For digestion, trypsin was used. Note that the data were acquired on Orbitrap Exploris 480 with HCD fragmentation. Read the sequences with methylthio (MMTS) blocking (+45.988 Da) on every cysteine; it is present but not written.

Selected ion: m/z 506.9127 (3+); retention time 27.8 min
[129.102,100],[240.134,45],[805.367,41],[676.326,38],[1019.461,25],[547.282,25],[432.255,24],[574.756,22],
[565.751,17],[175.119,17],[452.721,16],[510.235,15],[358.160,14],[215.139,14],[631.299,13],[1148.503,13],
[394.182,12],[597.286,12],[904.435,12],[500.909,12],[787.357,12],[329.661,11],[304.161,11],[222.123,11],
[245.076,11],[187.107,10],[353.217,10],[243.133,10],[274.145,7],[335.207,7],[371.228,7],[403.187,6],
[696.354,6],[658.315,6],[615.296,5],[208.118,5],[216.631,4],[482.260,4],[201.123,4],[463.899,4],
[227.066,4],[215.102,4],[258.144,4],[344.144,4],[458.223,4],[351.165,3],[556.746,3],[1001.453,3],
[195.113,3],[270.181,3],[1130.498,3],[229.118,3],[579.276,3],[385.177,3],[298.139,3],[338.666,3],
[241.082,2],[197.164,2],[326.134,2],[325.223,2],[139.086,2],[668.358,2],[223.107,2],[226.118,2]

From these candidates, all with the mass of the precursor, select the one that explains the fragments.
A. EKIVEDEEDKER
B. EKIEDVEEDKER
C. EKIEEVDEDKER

B = EKIEDVEEDKER.

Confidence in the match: 99%
Explained peaks: y1 at 175.119, int DV-28 at 187.107, int VE-28 at 201.123, y3-17^2 at 208.118, int DV at 215.102, int IE-28 at 215.139, y3^2 at 216.631, int ED-18 at 227.066, int VE at 229.118, b2-18 at 240.134, int IE at 243.133, int ED at 245.076, b2 at 258.144, y4^2 at 274.145, y2 at 304.161, int EDV-18 at 326.134, y5-18^2 at 329.661, y5^2 at 338.666, int EDV at 344.144, b3-18 at 353.217, int IED at 358.160, b3 at 371.228, y6-18^2 at 394.182, y6^2 at 403.187, y3 at 432.255, y7^2 at 452.721, y11^3 at 463.899, b4-18 at 482.260, prec-18^3 at 500.909, y8^2 at 510.235, y4 at 547.282, y9-18^2 at 565.751, y9^2 at 574.756, b5-18 at 597.286, b5 at 615.296, y10^2 at 631.299, y5-18 at 658.315, y5 at 676.326, b6-18 at 696.354, y6-18 at 787.357, y6 at 805.367, y7 at 904.435, y8-18 at 1001.453, y8 at 1019.461, y9-18 at 1130.498, y9 at 1148.503